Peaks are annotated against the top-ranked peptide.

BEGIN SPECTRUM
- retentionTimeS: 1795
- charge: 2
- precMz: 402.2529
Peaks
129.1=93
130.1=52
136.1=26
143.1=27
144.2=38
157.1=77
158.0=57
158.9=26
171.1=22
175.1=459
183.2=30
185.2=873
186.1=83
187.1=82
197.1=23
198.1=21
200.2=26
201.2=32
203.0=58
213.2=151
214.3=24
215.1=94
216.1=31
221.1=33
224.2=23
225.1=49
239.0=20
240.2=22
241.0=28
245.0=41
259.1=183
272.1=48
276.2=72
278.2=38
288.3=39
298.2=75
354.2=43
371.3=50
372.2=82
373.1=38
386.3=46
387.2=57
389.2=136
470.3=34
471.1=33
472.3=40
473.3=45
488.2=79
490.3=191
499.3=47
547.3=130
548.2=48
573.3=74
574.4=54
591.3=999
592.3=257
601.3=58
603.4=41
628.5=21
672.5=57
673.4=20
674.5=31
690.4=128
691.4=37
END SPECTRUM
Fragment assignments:
- y1, 175.1
- y2, 276.2
- y3, 389.2
- y4, 490.3
- y5, 591.3
- y6, 690.4
- b2, 213.2
- y1-H2O, 157.1
- y2-NH3, 259.1
- y3-NH3, 372.2
- y4-H2O, 472.3
- a2, 185.2
- y5 M+1, 592.3
- y6 M+1, 691.4
Interpretation: LVTTLTR
Est. probability: 0.99
Other possibilities: none
Molecular formula: C35H66N10O11; Share of listed intensity explained: 62%; Bond coverage: 6 of 6; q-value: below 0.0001; Stretches of unproven order: none

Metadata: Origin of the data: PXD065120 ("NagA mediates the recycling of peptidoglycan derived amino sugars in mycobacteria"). Sample origin: Mycolicibacterium smegmatis. Experimental condition: material: whole cells; medium: Middlebrook 7H9; time: mid-exponential phase (OD600 0.8); genotype: nagA deletion mutant. Proteolysis was carried out with trypsin. Spectra from Orbitrap Fusion. Fragment m/z values are accurate only to about 0.5.